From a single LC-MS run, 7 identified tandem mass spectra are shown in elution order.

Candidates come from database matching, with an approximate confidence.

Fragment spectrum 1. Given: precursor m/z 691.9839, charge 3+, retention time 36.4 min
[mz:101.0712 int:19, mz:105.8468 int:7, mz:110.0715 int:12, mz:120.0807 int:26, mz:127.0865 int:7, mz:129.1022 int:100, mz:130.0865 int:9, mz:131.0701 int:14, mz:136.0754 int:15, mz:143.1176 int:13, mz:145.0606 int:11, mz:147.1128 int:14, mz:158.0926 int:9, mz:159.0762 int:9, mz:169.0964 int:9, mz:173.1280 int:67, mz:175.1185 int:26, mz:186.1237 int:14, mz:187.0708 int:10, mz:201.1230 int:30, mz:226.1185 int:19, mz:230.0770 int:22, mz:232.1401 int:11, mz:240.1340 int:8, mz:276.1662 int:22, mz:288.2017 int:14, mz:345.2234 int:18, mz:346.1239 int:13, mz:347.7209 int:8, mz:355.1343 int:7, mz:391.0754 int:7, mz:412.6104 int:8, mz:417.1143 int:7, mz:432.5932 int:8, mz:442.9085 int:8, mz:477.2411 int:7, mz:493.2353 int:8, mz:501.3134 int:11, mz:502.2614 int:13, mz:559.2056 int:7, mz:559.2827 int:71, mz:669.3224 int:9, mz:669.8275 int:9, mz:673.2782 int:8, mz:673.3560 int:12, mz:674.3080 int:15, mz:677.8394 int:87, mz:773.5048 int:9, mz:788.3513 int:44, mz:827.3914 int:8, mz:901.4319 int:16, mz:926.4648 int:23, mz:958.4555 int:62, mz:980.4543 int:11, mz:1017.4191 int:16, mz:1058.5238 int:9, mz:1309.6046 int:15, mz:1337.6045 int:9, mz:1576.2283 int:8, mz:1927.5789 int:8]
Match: TVGSGSGDQGGNVGLNDGPETR
How sure: high, 90%
Other candidates: -
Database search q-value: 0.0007 | Protein match: Nucleolar MIF4G domain-containing protein 1 (Nom1, Q3UFM5) | Residues: 101-122 | Observed mass: 2072.930 Da
Peak annotations:
immonium Q 101.0712
y_1-NH3 158.0926
a_2 173.1280
y_1 175.1185
b_2 201.1230
b_3-H2O 240.1340
y_2 276.1662
y_4 502.2614
y_5 559.2827
y_6 674.3080
y_7 788.3513
y_8 901.4319
y_9 958.4555
b_12 1017.4191

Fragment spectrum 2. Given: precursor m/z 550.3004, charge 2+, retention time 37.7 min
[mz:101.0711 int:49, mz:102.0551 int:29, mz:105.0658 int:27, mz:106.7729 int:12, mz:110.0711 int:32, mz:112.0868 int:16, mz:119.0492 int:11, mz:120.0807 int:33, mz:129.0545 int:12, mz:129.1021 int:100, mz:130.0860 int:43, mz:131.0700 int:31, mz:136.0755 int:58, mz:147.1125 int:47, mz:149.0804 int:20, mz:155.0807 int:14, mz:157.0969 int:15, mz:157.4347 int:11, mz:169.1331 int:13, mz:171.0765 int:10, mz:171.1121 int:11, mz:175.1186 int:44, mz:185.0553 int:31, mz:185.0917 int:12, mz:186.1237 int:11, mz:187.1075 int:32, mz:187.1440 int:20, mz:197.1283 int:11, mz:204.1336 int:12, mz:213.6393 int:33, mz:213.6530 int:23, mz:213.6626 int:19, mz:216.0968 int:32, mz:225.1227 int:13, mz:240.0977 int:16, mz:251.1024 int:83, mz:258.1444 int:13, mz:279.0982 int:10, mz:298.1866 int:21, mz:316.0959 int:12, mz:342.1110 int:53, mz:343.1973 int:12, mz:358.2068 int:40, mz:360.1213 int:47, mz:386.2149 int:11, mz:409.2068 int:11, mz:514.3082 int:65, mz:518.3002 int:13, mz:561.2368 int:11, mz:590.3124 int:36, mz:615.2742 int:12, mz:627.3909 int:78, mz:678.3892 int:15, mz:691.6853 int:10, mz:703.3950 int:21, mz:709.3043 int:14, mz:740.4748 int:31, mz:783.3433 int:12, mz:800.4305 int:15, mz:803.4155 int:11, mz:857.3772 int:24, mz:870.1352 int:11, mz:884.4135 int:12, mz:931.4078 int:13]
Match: (pyro)-QTM(ox)LLRPGGK
How sure: very high, 99%
Other candidates: -
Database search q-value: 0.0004 | Protein match: CCAAT/enhancer-binding protein zeta (Cebpz, P53569) | Residues: 173-182 | Observed mass: 1098.586 Da
Peak annotations:
immonium Q 101.0711
immonium R-NH3 112.0868
y_1-H2O 129.1021
y_1-NH3 130.0860
y_1 147.1125
a_2 185.0917
y_2-H2O 186.1237
y_2-NH3 187.1075
y_2 204.1336
b_3-H2O 342.1110
y_4 358.2068
b_3 360.1213
b_4-CH4SO 409.2068
y_5 514.3082
p-CH4SO++ 518.3002
y_6 627.3909
b_6-CH4SO 678.3892
y_7 740.4748

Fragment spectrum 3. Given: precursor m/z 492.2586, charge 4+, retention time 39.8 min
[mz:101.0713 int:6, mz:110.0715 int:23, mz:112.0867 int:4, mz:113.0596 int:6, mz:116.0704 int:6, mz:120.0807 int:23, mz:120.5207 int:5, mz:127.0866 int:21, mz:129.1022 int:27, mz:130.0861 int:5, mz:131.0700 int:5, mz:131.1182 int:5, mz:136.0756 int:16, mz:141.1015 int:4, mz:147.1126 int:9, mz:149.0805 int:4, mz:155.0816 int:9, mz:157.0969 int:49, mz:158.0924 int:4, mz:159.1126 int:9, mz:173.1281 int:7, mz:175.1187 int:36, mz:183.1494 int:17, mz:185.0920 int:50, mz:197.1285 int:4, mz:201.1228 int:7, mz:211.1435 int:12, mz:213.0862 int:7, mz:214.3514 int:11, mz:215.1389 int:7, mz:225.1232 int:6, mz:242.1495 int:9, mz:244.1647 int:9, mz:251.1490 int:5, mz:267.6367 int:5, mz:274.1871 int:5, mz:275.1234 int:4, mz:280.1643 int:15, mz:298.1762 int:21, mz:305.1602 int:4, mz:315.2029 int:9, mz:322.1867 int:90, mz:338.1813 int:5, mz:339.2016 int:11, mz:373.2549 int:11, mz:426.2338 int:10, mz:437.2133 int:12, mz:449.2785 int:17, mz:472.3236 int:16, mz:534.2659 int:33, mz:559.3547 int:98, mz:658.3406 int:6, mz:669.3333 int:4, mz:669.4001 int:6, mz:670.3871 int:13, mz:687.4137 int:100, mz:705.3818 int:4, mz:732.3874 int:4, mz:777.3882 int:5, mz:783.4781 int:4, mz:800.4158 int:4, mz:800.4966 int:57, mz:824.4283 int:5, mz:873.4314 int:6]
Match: GPSLHHGRPHLGSVPDFR
How sure: high, 90%
Other candidates: -
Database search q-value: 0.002 | Protein match: Liprin-alpha 1 (Ppfia1, B8QI33) | Residues: 542-559 | Observed mass: 1965.005 Da
Peak annotations:
immonium H 110.0715
immonium R-NH3 112.0867
immonium F 120.0807
a_2 127.0866
b_2 155.0816
y_1-NH3 158.0924
y_1 175.1187
y_4++ 267.6367
y_2-NH3 305.1602
y_2 322.1867
int. SLH 338.1813
y_3 437.2133
y_4 534.2659
b_13-H2O++ 658.3406
y_7 777.3882
b_8-H2O 824.4283
Probable second peptide in the scan: SPLQSVVVR [z=2] - b_2 185.0920, y_2 274.1871, b_3 298.1762, y_3 373.2549, b_4 426.2338, y_4 472.3236, y_5 559.3547, y_6 687.4137, y_7 800.4966

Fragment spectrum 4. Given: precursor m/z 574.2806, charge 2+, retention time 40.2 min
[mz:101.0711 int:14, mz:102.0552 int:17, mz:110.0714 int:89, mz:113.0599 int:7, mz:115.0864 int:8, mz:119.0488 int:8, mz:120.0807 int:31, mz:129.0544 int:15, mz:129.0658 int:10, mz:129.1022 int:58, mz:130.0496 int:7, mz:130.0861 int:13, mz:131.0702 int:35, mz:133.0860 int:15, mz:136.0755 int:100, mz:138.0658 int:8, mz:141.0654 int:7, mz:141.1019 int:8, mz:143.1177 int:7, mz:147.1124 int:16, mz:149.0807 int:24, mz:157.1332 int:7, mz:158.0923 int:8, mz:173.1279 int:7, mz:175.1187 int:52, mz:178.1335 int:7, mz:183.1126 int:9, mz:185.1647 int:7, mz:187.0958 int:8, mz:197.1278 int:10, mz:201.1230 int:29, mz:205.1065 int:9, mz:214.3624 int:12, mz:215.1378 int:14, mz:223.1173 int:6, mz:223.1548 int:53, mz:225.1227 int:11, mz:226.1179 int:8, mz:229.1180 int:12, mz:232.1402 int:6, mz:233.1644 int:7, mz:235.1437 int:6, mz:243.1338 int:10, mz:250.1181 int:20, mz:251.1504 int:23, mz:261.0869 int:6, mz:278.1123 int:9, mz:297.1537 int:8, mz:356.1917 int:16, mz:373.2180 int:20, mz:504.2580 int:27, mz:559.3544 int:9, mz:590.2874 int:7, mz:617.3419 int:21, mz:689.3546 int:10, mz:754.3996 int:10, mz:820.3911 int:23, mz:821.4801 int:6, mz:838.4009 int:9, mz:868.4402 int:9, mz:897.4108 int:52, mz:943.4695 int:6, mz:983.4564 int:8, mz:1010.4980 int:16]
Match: HIFEMESVR
How sure: high, 90%
Other candidates: -
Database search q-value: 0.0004 | Protein match: Centrobin (Cntrob, Q8CB62) | Residues: 96-104 | Observed mass: 1146.547 Da
Peak annotations:
immonium E 102.0552
immonium H 110.0714
immonium F 120.0807
y_1-NH3 158.0923
y_1 175.1187
a_2 223.1548
b_2 251.1504
y_7 897.4108
y_8 1010.4980

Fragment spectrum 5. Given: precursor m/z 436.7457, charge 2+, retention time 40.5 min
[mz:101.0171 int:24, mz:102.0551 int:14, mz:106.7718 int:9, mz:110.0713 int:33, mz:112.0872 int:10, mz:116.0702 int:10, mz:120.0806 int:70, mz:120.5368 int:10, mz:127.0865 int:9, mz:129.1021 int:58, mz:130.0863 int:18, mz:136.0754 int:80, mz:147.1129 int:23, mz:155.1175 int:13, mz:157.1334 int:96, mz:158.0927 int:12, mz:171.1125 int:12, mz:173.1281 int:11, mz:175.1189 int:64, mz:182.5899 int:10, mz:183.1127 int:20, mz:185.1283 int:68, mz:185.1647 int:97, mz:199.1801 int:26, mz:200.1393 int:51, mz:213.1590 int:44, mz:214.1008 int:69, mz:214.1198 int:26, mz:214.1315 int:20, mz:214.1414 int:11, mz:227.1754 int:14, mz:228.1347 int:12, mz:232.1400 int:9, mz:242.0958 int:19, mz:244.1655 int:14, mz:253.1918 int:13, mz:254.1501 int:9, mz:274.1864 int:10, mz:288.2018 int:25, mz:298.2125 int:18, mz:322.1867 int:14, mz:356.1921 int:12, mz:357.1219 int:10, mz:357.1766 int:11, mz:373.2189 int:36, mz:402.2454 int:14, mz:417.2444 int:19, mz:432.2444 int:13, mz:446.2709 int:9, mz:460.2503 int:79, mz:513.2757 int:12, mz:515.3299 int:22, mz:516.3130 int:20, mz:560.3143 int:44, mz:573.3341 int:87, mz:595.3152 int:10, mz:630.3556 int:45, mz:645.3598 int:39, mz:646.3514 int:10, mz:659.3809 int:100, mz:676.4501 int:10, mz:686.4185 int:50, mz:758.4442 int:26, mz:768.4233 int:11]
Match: NLEVELR
How sure: high, 90%
Other candidates: -
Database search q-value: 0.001 | Protein match: Intraflagellar transport protein 81 homolog (Ift81, O35594) | Residues: 573-579 | Observed mass: 871.477 Da
Peak annotations:
immonium E 102.0551
immonium R-NH3 112.0872
y_1-NH3 158.0927
y_1 175.1189
a_2 200.1393
b_2 228.1347
y_2 288.2018
b_3 357.1766
y_3 417.2444
y_4 516.3130
y_5 645.3598
y_6 758.4442

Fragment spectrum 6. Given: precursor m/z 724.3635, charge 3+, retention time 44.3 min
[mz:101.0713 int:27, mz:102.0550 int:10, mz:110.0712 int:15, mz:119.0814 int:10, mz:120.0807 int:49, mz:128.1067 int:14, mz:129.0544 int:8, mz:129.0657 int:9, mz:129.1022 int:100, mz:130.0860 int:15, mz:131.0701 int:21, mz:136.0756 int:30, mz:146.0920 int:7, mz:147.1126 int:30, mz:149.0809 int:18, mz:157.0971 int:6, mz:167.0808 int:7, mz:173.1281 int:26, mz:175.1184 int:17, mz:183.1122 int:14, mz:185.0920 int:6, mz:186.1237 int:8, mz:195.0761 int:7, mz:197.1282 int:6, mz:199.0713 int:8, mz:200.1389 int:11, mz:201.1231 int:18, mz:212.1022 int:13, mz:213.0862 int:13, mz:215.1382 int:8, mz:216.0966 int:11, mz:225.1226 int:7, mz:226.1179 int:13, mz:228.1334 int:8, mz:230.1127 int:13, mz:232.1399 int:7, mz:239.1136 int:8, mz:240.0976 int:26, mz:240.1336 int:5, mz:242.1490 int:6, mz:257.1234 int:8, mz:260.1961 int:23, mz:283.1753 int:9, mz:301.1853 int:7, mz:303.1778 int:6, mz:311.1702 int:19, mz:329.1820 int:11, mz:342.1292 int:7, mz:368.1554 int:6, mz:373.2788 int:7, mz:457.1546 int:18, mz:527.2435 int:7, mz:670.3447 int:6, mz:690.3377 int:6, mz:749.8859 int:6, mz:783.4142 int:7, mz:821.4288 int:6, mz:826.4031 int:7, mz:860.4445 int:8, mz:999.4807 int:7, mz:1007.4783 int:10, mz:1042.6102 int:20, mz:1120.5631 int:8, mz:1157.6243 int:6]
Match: VTQQESPDEDPSKDELILK
How sure: high, 90%
Other candidates: -
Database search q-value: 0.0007 | Protein match: Centrosomal protein of 152 kDa (Cep152, A2AUM9) | Residues: 517-535 | Observed mass: 2170.069 Da
Peak annotations:
immonium Q 101.0713
immonium E 102.0550
y_1-H2O 129.1022
y_1-NH3 130.0860
y_1 147.1126
a_2 173.1281
b_2-H2O 183.1122
b_2 201.1231
y_2 260.1961
a_3 301.1853
b_3-H2O 311.1702
b_3 329.1820
int. PDE 342.1292
y_3 373.2788
int. PDED 457.1546
y_13++ 749.8859
y_9 1042.6102
y_10 1157.6243

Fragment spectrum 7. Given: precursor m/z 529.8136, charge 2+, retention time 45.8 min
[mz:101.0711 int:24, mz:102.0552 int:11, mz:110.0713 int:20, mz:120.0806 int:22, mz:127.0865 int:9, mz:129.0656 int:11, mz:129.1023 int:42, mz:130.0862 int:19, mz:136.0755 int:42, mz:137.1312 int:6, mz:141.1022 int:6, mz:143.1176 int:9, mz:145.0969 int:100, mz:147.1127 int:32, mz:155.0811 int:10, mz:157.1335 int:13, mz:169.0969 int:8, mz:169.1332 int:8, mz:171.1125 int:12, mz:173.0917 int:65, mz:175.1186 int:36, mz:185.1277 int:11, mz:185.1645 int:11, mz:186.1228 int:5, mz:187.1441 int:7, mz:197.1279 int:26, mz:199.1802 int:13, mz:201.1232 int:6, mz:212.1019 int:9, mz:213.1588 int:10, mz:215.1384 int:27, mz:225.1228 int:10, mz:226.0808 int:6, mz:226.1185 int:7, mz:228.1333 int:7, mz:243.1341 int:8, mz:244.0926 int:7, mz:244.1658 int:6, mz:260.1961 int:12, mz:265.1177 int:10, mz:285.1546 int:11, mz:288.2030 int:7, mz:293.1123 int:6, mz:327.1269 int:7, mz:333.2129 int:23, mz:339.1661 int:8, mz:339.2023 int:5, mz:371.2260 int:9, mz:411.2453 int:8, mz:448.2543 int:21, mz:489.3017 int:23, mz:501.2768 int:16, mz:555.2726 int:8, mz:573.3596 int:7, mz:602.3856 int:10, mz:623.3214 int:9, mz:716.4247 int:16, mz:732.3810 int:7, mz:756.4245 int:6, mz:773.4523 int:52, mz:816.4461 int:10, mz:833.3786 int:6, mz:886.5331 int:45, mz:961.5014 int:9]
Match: TALGNLGVSVK
How sure: very high, 99%
Other candidates: -
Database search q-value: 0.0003 | Protein match: DNA-directed RNA polymerase I subunit RPA34 (Polr1g, Q76KJ5) | Residues: 203-213 | Observed mass: 1057.613 Da
Peak annotations:
y_1-H2O 129.1023
y_1-NH3 130.0862
a_2 145.0969
y_1 147.1127
b_2-H2O 155.0811
b_2 173.0917
int. LGN 285.1546
y_3 333.2129
y_5 489.3017
y_6 602.3856
y_7 716.4247
y_8-NH3 756.4245
y_8 773.4523
y_9 886.5331

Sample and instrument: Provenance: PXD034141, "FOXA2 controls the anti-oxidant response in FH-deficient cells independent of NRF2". The sample was prepared from Mus musculus. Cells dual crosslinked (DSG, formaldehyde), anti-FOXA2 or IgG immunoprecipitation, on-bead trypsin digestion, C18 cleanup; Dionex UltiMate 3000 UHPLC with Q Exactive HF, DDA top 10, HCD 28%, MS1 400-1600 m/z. Sample details: strain: Fh1-/- clone 1 cell line; material: cells; genotype: Fh1 knockout; time: 48 hours culture; extract: RIME immunoprecipitation, on-bead tryptic digest. Protein digestion was performed with trypsin. Fragment spectra were generated by HCD and measured on Q Exactive HF.